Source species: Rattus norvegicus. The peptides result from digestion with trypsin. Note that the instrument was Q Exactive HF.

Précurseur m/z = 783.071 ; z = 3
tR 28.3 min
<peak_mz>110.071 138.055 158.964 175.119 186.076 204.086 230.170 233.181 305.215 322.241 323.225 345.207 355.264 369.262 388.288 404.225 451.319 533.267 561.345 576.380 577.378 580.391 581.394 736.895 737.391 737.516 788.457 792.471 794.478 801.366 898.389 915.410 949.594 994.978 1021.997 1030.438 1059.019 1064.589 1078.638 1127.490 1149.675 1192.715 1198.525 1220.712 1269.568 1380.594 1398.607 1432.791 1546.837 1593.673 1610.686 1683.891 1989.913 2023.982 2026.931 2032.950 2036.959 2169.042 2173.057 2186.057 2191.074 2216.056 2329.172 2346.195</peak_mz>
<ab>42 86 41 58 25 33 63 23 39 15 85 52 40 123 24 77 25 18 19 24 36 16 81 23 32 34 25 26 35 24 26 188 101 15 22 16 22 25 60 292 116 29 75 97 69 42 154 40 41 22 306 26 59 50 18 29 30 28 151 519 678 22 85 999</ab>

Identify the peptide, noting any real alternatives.
[TMTpro]-K[TMTpro]PDEAAPDNHMEGTAR (secure)

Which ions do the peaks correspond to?
immonium H	110.07
y1	175.12
cleaved tag	305.22
b1 2+	369.26
y4	404.23
y5	533.27
b1	737.52
y7	801.37
y8-NH3	898.39
y8	915.41
b3	949.59
y9	1030.44
b4	1078.64
y10	1127.49
b5	1149.68
a6	1192.72
y11	1198.53
b6	1220.71
y12	1269.57
y13-H2O	1380.59
y13	1398.61
b8	1432.79
b9	1546.84
y15	1610.69
b10	1683.89

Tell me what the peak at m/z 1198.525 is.
m/z: 1198.525 | Ion: y11 | Description: the last 11 residues (APDNHMEGTAR), charge 1+